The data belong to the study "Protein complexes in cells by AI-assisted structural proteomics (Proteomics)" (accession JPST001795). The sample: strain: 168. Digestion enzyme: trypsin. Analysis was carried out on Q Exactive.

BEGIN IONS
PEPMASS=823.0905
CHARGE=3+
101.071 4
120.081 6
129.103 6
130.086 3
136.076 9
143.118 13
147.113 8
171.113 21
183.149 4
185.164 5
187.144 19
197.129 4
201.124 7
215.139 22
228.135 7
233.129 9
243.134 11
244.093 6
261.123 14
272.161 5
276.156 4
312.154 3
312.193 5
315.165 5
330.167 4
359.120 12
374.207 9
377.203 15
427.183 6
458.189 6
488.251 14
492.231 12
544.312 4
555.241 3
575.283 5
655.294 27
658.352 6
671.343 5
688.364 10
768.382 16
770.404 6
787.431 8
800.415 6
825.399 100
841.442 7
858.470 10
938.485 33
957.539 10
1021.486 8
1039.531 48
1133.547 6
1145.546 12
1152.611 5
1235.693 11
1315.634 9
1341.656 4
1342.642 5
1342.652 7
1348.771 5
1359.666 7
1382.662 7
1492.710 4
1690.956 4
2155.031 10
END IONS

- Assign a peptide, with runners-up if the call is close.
  VAPYLNSLVQDDITIGIYDTEK
ID confidence: firm

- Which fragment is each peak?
  825.399 [y7] | 1039.531 [y9] | 938.485 [y8] | 655.294 [y5] | 215.139 [internal IT] | 171.113 [b2] | 187.144 [internal IT-CO] | 768.382 [y6] | 377.203 [y3] | 261.123 [internal PY] | 488.251 [internal PYLN] | 143.118 [a2] | 359.120 [internal QDD] | 492.231 [y4] | 858.470 [b8] | 688.364 [internal PYLNSL] | 957.539 [b9] | 233.129 [internal PY-CO] | 136.076 [Imm-Y] | 374.207 [internal PYL] | 147.113 [y1] | 841.442 [b8-NH3] | 1382.662 [y12] | 228.135 [internal LN] | 201.124 [internal SL] | 244.093 [internal QD] | 458.189 [internal VQDD] | 658.352 [b6] | 129.103 [y1-H2O] | 575.283 [internal PYLNS] | 1152.611 [y10] | 272.161 [internal TIG] | 315.165 [internal LNS] | 544.312 [b5] | 276.156 [y2] | 1492.710 [y13-H2O] | 330.167 [internal DIT] | 101.071 [Imm-Q] | 197.129 [internal IT-H2O] | 312.154 [internal DIT-H2O] | 130.086 [y1-NH3]

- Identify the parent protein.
  Putative sensory transducer protein YfmS (yfmS, O06477), residues 21 to 42.

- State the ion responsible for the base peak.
  For m/z 825.399, the assignment is y7: the last 7 residues (GIYDTEK), charge 1+.

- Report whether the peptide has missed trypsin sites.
  No.

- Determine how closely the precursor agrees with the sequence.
  Against the calculated m/z of 823.0916, the error is -1.3 ppm.